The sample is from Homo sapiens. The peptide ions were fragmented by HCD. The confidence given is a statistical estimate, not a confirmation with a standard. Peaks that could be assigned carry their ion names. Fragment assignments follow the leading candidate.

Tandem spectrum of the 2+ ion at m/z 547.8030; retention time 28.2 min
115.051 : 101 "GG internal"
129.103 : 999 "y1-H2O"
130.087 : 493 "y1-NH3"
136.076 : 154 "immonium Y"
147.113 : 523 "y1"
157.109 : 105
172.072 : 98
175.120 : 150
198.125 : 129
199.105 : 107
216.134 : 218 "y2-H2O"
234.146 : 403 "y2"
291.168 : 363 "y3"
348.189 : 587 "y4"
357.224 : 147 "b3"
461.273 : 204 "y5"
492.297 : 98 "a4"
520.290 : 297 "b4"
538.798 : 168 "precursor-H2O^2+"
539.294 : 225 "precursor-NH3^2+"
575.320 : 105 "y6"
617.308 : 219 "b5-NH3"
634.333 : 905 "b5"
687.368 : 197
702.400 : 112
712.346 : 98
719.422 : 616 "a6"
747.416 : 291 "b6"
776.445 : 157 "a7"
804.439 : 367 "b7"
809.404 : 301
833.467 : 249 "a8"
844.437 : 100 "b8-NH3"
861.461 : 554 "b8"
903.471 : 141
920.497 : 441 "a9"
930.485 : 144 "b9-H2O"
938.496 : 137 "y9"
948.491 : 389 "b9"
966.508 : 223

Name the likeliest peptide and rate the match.
RSLYNLGGSK
Conf.: 0.99

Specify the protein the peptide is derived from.
Keratin, type II cytoskeletal 5 (KRT5, P13647), residues 63 to 72.

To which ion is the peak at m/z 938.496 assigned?
The ion y9 accounts for m/z 938.496: the last 9 residues (SLYNLGGSK), charge 1+.

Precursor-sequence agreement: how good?
We calculate m/z 547.8013, so the error is +3.1 ppm.

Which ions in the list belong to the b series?
b3, b4, b5, b6, b7, b8 and b9.